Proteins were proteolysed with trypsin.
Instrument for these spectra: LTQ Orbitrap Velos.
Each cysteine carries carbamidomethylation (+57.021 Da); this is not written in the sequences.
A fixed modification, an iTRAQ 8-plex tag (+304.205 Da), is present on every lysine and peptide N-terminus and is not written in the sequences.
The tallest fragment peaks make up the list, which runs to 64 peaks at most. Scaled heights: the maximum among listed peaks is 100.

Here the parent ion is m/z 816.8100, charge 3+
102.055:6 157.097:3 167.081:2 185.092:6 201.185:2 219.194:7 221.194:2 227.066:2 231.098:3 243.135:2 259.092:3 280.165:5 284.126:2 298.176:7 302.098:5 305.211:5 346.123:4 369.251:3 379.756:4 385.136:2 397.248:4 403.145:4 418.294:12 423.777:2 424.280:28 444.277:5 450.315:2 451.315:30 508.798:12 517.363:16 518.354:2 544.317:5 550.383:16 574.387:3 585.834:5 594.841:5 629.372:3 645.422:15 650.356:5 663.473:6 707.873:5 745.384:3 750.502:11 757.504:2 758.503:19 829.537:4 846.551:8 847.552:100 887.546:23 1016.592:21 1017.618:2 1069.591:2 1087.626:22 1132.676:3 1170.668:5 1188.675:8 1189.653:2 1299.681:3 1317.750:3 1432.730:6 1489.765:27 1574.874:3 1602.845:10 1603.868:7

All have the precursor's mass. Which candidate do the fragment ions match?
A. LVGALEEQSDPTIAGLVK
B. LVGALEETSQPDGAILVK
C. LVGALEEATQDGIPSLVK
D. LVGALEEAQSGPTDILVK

C.

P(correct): 0.99
Peak labels: 102.055 imm. E; 157.097 internal VG; 167.081 internal PS-H2O; 185.092 internal PS; 231.098 internal EE-CO; 243.135 internal LE; 259.092 internal EE; 280.165 internal IPS-H2O; 298.176 internal IPS; 305.211 cleaved tag; 418.294 b1; 424.280 y5 2+; 451.315 y1; 517.363 b2; 550.383 y2; 574.387 b3; 645.422 b4; 663.473 y3; 750.502 y4; 758.503 b5; 829.537 y5-H2O; 847.552 y5; 887.546 b6; 1016.592 b7; 1087.626 b8; 1132.676 y8; 1170.668 b9-H2O; 1188.675 b9